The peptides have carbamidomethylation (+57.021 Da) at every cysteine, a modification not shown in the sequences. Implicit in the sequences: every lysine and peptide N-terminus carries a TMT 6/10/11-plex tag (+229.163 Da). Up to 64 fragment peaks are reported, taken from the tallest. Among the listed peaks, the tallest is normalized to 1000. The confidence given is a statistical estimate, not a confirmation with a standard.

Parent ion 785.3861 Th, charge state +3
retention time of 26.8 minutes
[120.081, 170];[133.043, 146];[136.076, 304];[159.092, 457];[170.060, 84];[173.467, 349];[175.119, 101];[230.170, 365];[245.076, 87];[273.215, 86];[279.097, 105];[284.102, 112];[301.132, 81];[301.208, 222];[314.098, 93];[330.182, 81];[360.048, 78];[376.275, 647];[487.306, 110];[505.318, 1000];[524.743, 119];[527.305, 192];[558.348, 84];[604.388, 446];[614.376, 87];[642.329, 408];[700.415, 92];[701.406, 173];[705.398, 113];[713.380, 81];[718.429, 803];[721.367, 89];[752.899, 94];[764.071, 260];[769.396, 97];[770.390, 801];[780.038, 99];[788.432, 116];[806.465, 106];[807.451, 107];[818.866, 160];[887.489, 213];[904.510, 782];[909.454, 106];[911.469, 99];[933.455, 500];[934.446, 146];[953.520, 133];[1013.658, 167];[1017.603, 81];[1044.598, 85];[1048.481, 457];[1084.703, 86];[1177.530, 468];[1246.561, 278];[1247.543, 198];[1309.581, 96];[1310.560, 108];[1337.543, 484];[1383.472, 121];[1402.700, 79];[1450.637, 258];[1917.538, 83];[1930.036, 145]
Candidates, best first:
1. APEDQYDECIWNVEK, 0.99
Modifications: only the fixed ones | Molecular formula: C98[13C]8H158N22[15N]2O34S | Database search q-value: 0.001 | Protein match: Uncharacterized protein (CHLRE_10g421300v5, A0A2K3D970) | Protein positions: 242-256 | Protein's organism: Chlamydomonas reinhardtii | Order taken from the database: P2-E3
Ion assignments: y1 376.275, y2 505.318, y3 604.388, y4 718.429, y5 904.510, y6 1017.603, b1 301.208, b3 527.305, b4 642.329, b5 770.390, b6 933.455, b7 1048.481, b8 1177.530, b9 1337.543, b10 1450.637, y2-H2O 487.306, y4-H2O 700.415, y4-NH3 701.406, y5-NH3 887.489, a1 273.215, internal ED 245.076, internal YD 279.097, internal WN 301.132, immonium C(cam) 133.043, immonium Y 136.076, immonium W 159.092, intact tag 230.170

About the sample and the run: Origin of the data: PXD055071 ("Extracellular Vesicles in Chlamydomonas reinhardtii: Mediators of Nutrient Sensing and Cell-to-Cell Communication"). The biological material was derived from Chlamydomonas reinhardtii. Sample details: material: extracellular vesicles from culture medium. Protease used: trypsin. These are HCD spectra acquired on Orbitrap Fusion.